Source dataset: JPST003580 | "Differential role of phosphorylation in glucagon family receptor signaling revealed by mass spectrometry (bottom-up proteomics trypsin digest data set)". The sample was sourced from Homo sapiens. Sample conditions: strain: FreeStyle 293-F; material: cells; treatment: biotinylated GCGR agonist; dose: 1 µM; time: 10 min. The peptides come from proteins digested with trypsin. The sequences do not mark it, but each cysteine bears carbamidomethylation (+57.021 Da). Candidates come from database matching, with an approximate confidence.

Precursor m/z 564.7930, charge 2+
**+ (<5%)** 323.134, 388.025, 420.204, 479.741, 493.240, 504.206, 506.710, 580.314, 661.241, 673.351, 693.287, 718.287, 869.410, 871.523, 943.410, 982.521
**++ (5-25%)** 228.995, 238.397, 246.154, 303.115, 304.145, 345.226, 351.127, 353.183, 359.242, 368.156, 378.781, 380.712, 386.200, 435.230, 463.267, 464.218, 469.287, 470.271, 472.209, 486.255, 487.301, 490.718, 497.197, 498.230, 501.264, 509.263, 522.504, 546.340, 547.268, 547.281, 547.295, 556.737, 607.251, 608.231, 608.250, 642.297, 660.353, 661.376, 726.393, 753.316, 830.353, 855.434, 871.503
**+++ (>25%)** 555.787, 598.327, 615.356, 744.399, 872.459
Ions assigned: 246.154 -> y2 | 359.242 -> y3 | 368.156 -> b3-17 | 469.287 -> y4-18 | 470.271 -> y4-17 | 487.301 -> y4 | 497.197 -> b4-17 | 555.787 -> prec-18(2+) | 598.327 -> y5-17 | 615.356 -> y5 | 726.393 -> y6-18 | 744.399 -> y6 | 753.316 -> b6-17 | 855.434 -> y7-17 | 872.459 -> y7 | 982.521 -> y8-18
Peptide candidates:
* QQQEQQLAR [99%]
Calculated monoisotopic mass: 1127.5683 Da; Precursor error: +2.8 ppm; Observed mass: 1127.571 Da; Stretches of unproven order: A8-R9